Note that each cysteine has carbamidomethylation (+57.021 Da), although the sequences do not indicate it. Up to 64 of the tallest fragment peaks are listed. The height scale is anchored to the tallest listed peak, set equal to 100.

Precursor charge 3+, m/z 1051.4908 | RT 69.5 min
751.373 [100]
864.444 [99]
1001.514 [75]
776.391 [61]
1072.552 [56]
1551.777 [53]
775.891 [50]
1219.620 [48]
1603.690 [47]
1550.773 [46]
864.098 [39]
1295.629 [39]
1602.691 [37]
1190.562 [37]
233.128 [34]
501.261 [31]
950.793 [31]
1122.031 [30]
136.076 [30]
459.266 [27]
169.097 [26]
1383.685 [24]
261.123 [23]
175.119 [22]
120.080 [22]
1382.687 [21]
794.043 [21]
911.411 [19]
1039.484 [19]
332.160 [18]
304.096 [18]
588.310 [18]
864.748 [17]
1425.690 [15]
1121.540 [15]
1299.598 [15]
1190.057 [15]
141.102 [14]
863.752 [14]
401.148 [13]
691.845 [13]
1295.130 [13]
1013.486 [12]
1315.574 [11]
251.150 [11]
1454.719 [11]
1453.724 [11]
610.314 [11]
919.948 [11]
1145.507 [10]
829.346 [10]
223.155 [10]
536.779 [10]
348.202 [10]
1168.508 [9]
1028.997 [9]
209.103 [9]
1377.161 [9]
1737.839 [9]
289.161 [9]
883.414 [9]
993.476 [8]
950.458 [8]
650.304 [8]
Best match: DGMPYPLHGEAFTGEPAYFAHIYEAVNR, secure
Modified residues: none; Molecular formula: C145H202N36O42S; Monoisotopic mass: 3151.4498 Da; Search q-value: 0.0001; Measured neutral mass: 3151.451 Da
Fragment annotation: imm F 120.080 | imm Y 136.076 | internal PA-CO 141.102 | internal PA 169.097 | y1 175.119 | internal AH 209.103 | internal LH-CO 223.155 | internal PY-CO 233.128 | internal LH 251.150 | internal PY 261.123 | y2 289.161 | b3 304.096 | internal PAY 332.160 | internal PLH 348.202 | b4 401.148 | y4 459.266 | y8++ 501.261 | y9++ 536.779 | y5 588.310 | y10++ 610.314 | y11++ 691.845 | y6 751.373 | y13++ 775.891 | y13++ iso1 776.391 | a8 883.414 | b8 911.411 | y25+++ 950.458 | y8 1001.514 | y9 1072.552 | y20++ 1121.540 | b11 1168.508 | y21++ 1190.057 | y21++ iso1 1190.562 | y10 1219.620 | y23++ 1295.130 | b12 1315.574 | y11 1382.687 | y11 iso1 1383.685 | y12 1453.724 | y12 iso1 1454.719 | y13 1550.773 | y13 iso1 1551.777 | b15 1602.691 | b15 iso1 1603.690

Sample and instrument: Sample details: organism: Metallosphaera javensis; material: whole cells; treatment: none (host monoculture). Peptides were generated by digestion with trypsin. Spectra were acquired by HCD fragmentation; the instrument was Orbitrap Exploris 480.